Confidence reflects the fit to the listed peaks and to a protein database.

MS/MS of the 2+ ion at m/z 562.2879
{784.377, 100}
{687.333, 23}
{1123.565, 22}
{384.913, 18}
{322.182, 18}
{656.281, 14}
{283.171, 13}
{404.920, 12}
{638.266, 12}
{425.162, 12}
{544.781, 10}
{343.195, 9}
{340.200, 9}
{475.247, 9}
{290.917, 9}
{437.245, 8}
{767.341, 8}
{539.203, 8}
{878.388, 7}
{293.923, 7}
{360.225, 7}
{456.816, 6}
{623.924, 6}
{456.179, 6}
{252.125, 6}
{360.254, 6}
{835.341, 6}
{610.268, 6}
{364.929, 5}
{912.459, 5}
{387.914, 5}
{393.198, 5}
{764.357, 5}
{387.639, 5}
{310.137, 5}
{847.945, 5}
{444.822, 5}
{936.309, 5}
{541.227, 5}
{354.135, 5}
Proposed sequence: GPGKPPDDNVK
Assignment confidence: secure
Modified residues: none
Chemical formula: C48H78N14O17
Error: -5.1 ppm
Intensity explained: 56%
Bond coverage: 5 of 10
Protein match: VWFD domain-containing protein (A0A516EZ43)
Position in protein: 138-148
Organism: Amphora coffeiformis
Precursor neutral mass: 1122.561 Da
Specificity: one end was not made by the enzyme
Order not shown by the fragments: G1-K4, P6-D7, V10-K11
What each peak is: 310.137 [internal-PPD], 322.182 [b4-H2O], 340.200 [b4], 343.195 [y3-NH3], 360.225 [y3], 425.162 [internal-PPDD], 437.245 [b5], 475.247 [y4], 539.203 [internal-PPDDN], 687.333 [y6], 764.357 [b8], 784.377 [y7], 878.388 [b9], 1123.565 [precursor]

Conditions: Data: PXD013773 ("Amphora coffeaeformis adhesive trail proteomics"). The specimen is from Amphora coffeiformis. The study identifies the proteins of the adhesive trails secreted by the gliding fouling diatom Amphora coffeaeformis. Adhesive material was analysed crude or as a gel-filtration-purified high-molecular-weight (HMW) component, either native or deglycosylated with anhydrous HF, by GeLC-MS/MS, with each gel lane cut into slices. Proteolysis: trypsin.